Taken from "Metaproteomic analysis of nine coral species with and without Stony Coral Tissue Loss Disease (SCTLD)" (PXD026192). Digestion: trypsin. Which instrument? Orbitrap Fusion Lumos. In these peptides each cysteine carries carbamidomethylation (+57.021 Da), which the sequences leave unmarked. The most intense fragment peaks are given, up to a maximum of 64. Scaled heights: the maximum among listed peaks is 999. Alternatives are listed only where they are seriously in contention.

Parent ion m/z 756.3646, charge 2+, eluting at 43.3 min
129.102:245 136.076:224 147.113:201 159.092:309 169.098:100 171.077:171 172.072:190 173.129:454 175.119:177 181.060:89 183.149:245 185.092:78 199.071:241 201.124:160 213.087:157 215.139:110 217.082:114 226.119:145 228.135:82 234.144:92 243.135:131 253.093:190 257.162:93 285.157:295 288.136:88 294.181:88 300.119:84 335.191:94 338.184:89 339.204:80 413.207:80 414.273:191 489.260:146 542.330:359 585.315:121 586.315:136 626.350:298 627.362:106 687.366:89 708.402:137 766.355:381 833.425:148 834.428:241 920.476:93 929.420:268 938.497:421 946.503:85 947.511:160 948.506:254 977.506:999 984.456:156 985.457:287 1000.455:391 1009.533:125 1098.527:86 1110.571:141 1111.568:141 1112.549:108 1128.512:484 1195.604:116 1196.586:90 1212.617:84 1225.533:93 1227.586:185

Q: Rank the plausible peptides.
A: GNIVQAYPAMEYR
Estimated probability: 90%
Also possible: none found

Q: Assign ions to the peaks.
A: imm Y 136.08, b_2 172.07, y_1 175.12, a_3 257.16, b_3 285.16, y_2 338.18, y_6 766.36, y_7 929.42, y_8 1000.46, y_9 1128.51, y_10 1227.59